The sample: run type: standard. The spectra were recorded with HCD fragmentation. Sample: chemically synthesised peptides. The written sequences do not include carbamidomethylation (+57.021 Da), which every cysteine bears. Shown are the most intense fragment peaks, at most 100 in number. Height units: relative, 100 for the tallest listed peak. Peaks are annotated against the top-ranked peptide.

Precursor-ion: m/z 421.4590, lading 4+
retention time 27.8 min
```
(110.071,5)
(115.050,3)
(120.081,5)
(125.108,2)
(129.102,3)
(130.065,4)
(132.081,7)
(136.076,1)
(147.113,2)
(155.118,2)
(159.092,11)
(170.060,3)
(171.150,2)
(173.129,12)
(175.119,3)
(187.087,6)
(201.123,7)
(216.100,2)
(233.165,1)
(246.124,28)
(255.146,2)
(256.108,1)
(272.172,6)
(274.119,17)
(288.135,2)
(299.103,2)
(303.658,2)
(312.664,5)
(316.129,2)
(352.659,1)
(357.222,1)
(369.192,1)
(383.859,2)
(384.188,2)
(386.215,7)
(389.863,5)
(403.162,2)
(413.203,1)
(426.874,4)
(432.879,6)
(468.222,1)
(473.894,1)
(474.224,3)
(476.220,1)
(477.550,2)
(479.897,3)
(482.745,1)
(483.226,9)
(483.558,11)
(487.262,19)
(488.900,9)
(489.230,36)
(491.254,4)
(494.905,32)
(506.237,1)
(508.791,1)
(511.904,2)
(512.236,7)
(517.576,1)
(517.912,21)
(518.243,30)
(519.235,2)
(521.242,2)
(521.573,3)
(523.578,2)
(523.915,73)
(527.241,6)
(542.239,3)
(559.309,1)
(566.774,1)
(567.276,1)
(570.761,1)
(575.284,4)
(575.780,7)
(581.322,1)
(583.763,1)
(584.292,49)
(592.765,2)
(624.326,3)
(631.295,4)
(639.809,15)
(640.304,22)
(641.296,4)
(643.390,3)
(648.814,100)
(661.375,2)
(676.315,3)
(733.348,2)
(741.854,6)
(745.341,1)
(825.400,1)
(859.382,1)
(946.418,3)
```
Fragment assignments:
175.119	y1
272.172	y2
386.215	y3
487.262	y4
624.326	y5
312.664	y5++
825.400	y7
413.203	y7++
491.254	y8++
584.292	y9++
389.863	y9+++
648.814	y10++
432.879	y10+++
741.854	y11++
494.905	y11+++
523.915	y12+++
201.123	b2
255.146	y2-NH3
303.658	y5-H2O++
575.284	y9-H2O++
575.780	y9-NH3++
639.809	y10-H2O++
369.192	b3-H2O
640.304	b10-H2O++
173.129	a2
216.100	int TN
246.124	int SW-CO
256.108	int SW-H2O
274.119	int SW
288.135	int WE-CO
316.129	int WE
403.162	int SWE
110.071	imm H
159.092	imm W
Likeliest peptide: LSWEWRSNHTNPR
Conf.: 99%
PTMs: none | Elemental formula: C74H107N25O21 | Monoisotopic mass: 1681.8073 Da | Intensity explained: 65% | Bond coverage: 11 of 12 | Observed mass: 1681.807 Da | Stretches of unproven order: S7-N8